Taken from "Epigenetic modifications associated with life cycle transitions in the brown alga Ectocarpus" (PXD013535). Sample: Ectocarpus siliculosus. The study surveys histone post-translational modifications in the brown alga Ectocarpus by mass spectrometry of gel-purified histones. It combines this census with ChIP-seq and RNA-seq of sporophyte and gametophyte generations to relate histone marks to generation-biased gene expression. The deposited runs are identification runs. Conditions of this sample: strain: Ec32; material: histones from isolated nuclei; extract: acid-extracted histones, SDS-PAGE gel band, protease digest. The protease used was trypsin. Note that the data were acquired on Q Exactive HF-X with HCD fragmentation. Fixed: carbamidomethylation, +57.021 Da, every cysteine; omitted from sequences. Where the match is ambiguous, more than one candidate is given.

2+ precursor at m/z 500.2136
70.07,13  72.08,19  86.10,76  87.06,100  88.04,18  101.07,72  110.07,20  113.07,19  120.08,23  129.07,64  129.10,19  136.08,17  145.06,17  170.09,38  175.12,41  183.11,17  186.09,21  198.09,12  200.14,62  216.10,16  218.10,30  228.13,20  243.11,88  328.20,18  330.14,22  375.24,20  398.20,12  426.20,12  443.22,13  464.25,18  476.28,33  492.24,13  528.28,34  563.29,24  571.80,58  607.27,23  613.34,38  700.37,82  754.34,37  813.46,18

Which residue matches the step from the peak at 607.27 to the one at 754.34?
Difference 147.07, in line with phenylalanine (F) (residue mass 147.07).

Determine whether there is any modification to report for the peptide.
Modifications to report: none.

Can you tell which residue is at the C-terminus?
The residue is arginine (R).

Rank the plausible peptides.
NMFDETSR
P(correct): 98%

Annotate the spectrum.
| m/z | ion |
|---|---|
| 87.06 | a1 |
| 175.12 | y1 |
| 754.34 | y6 |
| 218.10 | a2 |
| 607.27 | y5 |
| 120.08 | imm. F |
| 88.04 | imm. D |
| 492.24 | y4 |

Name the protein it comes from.
Heat shock protein 90 (HSP1, D7G843), residues 412 to 419.